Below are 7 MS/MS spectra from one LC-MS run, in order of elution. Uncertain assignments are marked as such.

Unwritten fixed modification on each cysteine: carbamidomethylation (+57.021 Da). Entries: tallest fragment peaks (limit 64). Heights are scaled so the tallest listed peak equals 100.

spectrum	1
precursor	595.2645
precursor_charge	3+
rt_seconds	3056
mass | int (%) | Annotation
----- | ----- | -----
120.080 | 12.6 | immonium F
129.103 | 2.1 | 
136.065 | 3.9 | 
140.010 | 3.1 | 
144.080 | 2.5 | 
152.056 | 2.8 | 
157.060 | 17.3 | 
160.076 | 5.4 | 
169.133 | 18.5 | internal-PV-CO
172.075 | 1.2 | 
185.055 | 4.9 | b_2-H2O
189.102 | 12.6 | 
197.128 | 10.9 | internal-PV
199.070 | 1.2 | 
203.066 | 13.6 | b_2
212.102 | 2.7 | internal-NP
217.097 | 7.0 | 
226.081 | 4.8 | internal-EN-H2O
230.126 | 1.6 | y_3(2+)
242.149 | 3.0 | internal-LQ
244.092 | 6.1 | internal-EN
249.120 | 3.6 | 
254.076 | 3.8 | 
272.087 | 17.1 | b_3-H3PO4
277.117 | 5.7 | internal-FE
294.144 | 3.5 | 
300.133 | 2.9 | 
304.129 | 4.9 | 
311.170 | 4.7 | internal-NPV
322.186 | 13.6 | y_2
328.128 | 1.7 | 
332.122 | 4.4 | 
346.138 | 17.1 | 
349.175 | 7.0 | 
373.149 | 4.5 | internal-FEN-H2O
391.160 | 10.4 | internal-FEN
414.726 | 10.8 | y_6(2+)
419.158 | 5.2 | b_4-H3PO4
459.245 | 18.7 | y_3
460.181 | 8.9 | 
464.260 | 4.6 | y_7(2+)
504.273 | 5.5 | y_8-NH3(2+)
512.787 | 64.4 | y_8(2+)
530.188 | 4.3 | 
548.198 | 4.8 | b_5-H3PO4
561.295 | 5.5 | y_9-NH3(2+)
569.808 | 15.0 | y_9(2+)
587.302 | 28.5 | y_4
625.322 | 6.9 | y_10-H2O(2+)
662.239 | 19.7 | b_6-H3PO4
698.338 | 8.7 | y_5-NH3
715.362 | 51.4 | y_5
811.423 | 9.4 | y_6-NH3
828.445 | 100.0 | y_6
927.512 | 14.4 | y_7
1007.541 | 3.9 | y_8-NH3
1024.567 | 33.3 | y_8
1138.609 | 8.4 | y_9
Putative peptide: SDS(+79.97)FENPVLQQHFR
Estimated confidence: highly likely, 85%
Close rivals: S(+79.97)DSFENPVLQQHFR, less likely, 15%
Too few site-determining ions to place the modification firmly.
Mass error: -0.6 ppm
From protein: X-ray repair cross-complementing protein 6 (XRCC6, P12956)

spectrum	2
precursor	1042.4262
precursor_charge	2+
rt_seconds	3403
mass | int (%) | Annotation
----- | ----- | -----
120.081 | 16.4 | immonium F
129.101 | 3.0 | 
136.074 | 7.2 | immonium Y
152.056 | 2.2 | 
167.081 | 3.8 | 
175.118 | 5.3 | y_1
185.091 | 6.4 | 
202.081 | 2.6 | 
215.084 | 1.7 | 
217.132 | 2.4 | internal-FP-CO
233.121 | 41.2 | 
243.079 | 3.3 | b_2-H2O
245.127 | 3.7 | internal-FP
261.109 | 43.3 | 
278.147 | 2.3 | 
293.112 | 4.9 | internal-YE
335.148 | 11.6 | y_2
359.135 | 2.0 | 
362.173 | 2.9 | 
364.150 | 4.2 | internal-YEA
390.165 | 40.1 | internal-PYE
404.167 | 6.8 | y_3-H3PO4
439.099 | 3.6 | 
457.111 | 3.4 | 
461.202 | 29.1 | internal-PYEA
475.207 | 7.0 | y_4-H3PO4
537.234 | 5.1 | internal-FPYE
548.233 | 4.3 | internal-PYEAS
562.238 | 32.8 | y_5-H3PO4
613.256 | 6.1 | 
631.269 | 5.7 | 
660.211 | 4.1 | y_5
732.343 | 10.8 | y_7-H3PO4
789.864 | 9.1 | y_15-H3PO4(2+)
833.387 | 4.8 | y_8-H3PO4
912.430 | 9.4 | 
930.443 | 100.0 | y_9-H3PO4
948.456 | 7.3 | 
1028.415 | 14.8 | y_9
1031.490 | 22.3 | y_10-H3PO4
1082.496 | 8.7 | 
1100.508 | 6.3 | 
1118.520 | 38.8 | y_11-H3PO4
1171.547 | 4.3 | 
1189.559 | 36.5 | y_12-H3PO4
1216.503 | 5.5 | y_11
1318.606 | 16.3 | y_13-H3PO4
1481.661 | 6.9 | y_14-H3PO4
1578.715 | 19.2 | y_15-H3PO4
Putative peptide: EMFPYEASTPTGISAS(+79.97)CR
Estimated confidence: almost certain, 98%
Mass error: -2.4 ppm
From protein: Lamina-associated polypeptide 2, isoforms beta/gamma (TMPO, P42167)

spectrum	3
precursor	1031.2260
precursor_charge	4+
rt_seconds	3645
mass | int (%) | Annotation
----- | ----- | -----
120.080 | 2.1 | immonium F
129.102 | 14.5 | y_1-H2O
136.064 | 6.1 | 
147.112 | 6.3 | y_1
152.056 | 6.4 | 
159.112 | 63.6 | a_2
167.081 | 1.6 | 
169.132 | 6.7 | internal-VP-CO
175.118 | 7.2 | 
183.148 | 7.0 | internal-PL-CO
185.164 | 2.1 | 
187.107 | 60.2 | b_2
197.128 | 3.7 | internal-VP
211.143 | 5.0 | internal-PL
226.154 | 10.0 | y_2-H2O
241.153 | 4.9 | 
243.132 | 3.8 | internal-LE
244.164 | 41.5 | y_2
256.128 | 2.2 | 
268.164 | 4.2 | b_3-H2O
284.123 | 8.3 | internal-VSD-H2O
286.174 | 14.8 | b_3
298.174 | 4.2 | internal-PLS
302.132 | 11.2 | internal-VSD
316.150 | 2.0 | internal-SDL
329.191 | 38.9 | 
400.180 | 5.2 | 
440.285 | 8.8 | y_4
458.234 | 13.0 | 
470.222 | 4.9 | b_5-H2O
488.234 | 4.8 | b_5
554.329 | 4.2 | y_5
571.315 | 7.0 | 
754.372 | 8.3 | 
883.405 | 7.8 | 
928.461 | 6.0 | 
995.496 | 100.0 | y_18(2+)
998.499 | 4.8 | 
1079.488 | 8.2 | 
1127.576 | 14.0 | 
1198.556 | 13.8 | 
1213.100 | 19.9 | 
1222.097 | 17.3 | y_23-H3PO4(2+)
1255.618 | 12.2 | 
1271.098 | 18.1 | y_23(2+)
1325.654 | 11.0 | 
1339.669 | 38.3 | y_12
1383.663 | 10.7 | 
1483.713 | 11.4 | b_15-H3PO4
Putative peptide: SVVSDLEADDVKGS(+79.97)VPLSSS(+79.97)PPATHFPDETEITNPVPK
Estimated confidence: about even, 55%
Close rivals: SVVSDLEADDVKGS(+79.97)VPLS(+79.97)SSPPATHFPDETEITNPVPK, less likely, 15%; SVVSDLEADDVKGS(+79.97)VPLSS(+79.97)SPPATHFPDETEITNPVPK, less likely, 10%
Too few site-determining ions to place the modification firmly.

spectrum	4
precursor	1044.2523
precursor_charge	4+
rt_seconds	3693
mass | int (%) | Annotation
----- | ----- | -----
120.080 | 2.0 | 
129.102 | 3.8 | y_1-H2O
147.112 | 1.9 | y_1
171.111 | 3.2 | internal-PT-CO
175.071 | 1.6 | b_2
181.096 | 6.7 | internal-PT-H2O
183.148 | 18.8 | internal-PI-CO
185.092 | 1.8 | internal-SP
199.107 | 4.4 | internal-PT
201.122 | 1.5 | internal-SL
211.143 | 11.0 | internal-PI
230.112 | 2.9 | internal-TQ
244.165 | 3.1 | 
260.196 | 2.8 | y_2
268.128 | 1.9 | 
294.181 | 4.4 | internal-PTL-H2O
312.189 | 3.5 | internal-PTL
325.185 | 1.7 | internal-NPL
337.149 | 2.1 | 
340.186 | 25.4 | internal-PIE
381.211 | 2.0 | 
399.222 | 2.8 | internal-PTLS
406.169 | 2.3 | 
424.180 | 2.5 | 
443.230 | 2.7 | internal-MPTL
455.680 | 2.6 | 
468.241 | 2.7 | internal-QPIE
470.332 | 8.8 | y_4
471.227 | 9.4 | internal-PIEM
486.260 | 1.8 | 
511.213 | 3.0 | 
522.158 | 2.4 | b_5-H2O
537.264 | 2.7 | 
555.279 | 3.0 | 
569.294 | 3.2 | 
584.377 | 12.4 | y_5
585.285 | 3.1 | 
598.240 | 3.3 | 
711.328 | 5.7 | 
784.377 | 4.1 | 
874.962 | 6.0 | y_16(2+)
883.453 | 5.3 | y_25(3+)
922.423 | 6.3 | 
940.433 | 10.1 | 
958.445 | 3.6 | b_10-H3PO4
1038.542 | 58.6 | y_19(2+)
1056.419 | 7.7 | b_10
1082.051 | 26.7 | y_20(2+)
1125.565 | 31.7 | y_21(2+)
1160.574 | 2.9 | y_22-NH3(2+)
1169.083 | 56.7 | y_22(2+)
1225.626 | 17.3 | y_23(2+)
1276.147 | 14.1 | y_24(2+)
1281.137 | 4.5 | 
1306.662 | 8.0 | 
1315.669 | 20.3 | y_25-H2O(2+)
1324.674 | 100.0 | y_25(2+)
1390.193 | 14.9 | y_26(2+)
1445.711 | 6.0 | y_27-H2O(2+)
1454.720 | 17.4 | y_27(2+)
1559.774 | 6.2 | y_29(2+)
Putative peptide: SSS(+79.97)PTSSLTQPIEMPTLSSSPTEERPTVGPGQQDNPLLK
Estimated confidence: more likely than not, 70%
Close rivals: SSSPT(+79.97)SSLTQPIEMPTLSSSPTEERPTVGPGQQDNPLLK, less likely, 5%
Too few site-determining ions to place the modification firmly.

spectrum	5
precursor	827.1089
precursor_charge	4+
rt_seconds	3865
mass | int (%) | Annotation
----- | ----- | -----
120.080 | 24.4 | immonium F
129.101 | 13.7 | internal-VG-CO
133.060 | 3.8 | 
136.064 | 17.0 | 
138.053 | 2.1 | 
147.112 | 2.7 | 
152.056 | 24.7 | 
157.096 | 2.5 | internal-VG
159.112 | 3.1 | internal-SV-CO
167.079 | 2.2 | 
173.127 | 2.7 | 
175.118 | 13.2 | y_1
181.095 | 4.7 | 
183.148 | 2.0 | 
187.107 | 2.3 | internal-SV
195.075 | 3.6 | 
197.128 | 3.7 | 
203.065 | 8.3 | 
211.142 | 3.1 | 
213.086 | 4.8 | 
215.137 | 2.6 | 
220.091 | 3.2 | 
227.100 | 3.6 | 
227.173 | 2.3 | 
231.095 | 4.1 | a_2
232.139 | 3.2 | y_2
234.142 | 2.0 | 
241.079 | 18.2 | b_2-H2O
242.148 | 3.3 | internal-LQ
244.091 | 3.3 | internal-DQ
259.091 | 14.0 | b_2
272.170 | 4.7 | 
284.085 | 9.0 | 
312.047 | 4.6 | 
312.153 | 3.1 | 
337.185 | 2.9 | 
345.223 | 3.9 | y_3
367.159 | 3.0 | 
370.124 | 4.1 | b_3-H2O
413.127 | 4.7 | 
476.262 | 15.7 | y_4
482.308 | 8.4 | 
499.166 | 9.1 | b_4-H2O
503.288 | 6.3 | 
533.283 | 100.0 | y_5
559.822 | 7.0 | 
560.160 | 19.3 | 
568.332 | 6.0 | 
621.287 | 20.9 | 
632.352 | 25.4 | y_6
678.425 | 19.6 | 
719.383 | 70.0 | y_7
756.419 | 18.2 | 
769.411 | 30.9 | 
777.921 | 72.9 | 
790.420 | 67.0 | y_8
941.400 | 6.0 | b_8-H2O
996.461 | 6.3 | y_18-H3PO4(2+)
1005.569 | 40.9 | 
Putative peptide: EEEEISELQEDDRDQFS(+79.97)DQLASVGMLGR
Estimated confidence: more likely than not, 80%
Close rivals: EEEEIS(+79.97)ELQEDDRDQFSDQLASVGMLGR, less likely, 10%
Too few site-determining ions to place the modification firmly.
From protein: Exportin-4 (XPO4, Q9C0E2)

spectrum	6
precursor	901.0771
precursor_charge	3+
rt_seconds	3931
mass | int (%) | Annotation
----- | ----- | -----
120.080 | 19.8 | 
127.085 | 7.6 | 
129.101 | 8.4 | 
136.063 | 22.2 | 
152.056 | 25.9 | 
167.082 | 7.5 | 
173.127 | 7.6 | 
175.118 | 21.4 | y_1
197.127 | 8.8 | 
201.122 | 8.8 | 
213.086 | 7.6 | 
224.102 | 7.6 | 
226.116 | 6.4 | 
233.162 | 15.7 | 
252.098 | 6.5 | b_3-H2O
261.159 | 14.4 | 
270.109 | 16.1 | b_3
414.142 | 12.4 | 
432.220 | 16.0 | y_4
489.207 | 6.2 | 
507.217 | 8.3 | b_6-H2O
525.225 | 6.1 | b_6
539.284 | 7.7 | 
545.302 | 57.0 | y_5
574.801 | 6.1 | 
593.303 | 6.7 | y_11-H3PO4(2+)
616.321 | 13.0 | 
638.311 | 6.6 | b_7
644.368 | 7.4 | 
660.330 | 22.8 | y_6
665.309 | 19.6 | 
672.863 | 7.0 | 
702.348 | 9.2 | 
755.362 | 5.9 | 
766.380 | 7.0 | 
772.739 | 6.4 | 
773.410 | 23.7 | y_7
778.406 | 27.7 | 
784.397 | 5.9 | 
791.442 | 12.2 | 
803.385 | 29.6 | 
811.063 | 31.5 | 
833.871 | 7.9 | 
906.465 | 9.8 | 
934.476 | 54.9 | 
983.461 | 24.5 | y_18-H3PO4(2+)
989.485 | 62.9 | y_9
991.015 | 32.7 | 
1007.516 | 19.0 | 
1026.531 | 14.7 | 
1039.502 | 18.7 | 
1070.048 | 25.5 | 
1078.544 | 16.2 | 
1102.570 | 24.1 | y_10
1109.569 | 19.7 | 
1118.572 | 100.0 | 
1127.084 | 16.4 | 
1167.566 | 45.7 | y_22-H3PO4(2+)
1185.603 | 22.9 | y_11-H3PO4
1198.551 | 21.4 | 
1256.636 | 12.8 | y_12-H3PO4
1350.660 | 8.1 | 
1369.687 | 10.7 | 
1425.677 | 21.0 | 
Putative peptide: DGPPSALGSRES(+79.97)LAT(+79.97)LSELDLGAER
Estimated confidence: about even, 50%
Close rivals: DGPPSALGS(+79.97)RESLAT(+79.97)LSELDLGAER, about even, 45%
Too few site-determining ions to place the modification firmly.
From protein: RAS protein activator like-3 (RASAL3, Q86YV0)

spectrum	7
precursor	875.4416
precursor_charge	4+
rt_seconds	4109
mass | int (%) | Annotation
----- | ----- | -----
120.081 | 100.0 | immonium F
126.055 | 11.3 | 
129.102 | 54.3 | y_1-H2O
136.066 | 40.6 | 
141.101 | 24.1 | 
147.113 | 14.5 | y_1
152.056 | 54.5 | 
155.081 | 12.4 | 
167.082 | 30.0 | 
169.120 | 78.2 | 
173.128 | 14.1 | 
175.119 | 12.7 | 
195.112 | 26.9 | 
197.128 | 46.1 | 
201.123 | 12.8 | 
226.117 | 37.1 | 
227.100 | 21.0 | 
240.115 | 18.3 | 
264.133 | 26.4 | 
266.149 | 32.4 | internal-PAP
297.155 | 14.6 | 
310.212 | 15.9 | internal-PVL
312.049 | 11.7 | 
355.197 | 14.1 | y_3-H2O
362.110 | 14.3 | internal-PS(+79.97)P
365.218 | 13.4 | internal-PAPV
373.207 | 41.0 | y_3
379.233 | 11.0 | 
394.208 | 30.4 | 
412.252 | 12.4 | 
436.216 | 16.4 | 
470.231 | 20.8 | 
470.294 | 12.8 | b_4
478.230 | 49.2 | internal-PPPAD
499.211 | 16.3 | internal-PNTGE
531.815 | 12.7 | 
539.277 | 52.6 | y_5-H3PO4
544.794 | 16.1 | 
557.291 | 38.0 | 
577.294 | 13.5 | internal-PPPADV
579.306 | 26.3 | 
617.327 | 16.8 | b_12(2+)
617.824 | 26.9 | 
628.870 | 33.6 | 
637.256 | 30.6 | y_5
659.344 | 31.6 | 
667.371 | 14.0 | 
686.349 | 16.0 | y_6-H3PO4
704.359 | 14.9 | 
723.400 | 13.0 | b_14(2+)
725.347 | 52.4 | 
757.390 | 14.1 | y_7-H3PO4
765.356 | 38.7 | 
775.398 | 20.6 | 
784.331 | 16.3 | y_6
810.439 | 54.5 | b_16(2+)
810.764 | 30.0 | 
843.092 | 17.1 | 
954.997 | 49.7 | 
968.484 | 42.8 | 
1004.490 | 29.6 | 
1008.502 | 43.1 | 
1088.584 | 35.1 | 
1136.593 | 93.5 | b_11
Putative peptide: KILDPNTGEPAPVLSSPPPADVSTFLAFPS(+79.97)PEK
Estimated confidence: about even, 60%
Close rivals: KILDPNTGEPAPVLSSPPPADVST(+79.97)FLAFPSPEK, less likely, 20%; KILDPNTGEPAPVLSS(+79.97)PPPADVSTFLAFPSPEK, less likely, 5%
Too few site-determining ions to place the modification firmly.
From protein: Ran GTPase-activating protein 1 (RANGAP1, P46060)

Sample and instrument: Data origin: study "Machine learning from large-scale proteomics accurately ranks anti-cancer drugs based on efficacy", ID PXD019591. The sample originates from Homo sapiens. Sample details: material: cancer cell line. The proteins were cleaved with trypsin. Data were collected on Q Exactive Plus.